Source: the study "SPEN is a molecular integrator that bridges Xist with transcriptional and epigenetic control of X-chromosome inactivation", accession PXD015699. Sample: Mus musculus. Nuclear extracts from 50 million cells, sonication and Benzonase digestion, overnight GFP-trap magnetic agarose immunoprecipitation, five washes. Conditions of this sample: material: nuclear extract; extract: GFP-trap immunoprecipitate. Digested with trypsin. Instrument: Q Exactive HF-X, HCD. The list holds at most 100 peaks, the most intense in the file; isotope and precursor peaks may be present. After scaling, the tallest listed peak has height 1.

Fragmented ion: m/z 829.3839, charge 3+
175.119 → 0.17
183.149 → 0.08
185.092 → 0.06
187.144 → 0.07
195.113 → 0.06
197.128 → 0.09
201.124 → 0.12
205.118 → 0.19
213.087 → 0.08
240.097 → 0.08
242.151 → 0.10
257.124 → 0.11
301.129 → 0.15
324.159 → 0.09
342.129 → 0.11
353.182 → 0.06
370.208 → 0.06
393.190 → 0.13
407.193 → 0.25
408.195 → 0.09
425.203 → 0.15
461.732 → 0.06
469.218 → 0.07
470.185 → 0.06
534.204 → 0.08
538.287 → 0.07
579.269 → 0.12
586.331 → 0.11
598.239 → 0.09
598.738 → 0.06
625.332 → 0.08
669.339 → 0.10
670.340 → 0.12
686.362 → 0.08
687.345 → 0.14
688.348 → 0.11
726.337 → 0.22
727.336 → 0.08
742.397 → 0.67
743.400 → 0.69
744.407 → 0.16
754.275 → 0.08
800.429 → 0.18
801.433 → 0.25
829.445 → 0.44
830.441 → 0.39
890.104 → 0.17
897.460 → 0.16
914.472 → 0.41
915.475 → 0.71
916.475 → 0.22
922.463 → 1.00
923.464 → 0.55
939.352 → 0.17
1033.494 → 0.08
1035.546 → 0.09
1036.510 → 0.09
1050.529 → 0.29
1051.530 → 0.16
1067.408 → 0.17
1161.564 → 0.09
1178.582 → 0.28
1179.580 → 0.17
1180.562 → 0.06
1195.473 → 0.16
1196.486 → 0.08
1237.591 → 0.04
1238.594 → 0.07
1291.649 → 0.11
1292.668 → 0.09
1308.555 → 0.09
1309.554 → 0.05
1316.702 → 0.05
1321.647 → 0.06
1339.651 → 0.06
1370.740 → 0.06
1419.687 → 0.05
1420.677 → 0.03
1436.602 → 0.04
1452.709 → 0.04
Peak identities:
175.119: y1
393.190: y3
579.269: y4
726.337: y5
922.463: y7
461.732: y7^2
1050.529: y8
1178.582: y9
1291.649: y10
754.275: b6
939.352: b8
470.185: b8^2
1067.408: b9
534.204: b9^2
1195.473: b10
598.239: b10^2
1308.555: b11
1436.602: b12
1033.494: y8-NH3
1161.564: y9-NH3
370.208: internal-QQL
598.738: b10^2 iso1
727.336: y5 iso1
923.464: y7 iso1
1051.530: y8 iso1
1179.580: y9 iso1
1196.486: b10 iso1
1309.554: b11 iso1
First choice: EGHDWENAQQLQQPVFWSMR
Match confidence: confident, 99%
Alternative assignments: none found
Mods: none; Molecular formula: C110H156N32O33S; Precursor error: +2.6 ppm; Intensity explained: 37%; Protein match: Reproductive homeobox 1 (Rhox1, B1APN4); Position in protein: 130-149; Precursor neutral mass: 2485.130 Da
Apparently also in the isolation window: YHSVSLLNPPETLSV, 2+, precursor 828.44. Ions: y2 205.118, b2 301.129, b6 687.345, y7 742.397, b7 800.429, b8 914.472